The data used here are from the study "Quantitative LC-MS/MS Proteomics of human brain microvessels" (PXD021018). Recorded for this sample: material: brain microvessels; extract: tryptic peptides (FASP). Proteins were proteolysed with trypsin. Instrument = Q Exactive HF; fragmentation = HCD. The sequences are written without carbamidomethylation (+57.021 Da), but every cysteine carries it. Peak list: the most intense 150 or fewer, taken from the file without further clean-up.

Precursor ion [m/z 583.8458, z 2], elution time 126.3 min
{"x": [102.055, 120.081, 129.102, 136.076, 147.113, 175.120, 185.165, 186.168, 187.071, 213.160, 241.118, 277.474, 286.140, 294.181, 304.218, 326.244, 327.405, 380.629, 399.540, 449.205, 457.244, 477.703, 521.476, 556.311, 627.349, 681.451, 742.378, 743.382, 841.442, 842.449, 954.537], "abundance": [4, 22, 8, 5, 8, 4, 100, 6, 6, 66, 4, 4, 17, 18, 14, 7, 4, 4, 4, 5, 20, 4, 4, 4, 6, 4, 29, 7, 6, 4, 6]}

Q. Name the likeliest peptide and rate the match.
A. LVLVN(+0.98)AVYFK 99%

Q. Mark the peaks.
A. imm F (120.081); y1-H2O (129.102); imm Y (136.076); y1 (147.113); a2 (185.165); a2 13C (186.168); int. N(+0.98)A (187.071); b2 (213.160); int. VN(+0.98)A (286.140); y2 (294.181); b3 (326.244); int. N(+0.98)AVY (449.205); y3 (457.244); y4 (556.311); y5 (627.349); y6 (742.378); y6 13C (743.382); y7 (841.442); y7 13C (842.449); y8 (954.537)